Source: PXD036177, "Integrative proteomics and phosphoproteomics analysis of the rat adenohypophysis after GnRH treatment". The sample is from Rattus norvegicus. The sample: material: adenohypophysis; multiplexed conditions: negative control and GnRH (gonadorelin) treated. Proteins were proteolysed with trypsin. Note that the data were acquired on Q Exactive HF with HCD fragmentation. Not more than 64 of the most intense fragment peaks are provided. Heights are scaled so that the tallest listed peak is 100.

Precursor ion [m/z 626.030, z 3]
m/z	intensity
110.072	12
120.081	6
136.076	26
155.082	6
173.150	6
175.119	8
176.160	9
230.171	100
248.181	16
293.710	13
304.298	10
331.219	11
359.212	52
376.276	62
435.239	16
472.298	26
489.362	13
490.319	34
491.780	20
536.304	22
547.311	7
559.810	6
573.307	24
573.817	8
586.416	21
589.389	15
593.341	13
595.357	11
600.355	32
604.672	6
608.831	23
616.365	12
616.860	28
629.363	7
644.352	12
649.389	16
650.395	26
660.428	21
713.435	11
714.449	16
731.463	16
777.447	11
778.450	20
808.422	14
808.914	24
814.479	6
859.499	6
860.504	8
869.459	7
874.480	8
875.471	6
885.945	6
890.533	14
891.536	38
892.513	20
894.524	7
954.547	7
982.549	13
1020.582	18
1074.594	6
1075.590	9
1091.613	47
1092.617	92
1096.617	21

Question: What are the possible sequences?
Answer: [TMT6plex]-RGEPEALYAAVNK[TMT6plex]
Estimated probability: 0.99

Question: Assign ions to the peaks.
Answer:
376.276: y1
490.319: y2
589.389: y3
660.428: y4
731.463: y5
894.524: y6
869.459: b6
435.239: b6++
982.549: b7
491.780: b7++
573.307: b8++
608.831: b9++
644.352: b10++
136.076: Y immonium
230.171: intact tag

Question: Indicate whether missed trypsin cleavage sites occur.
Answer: Yes, 1; the enzyme did not cut after R1.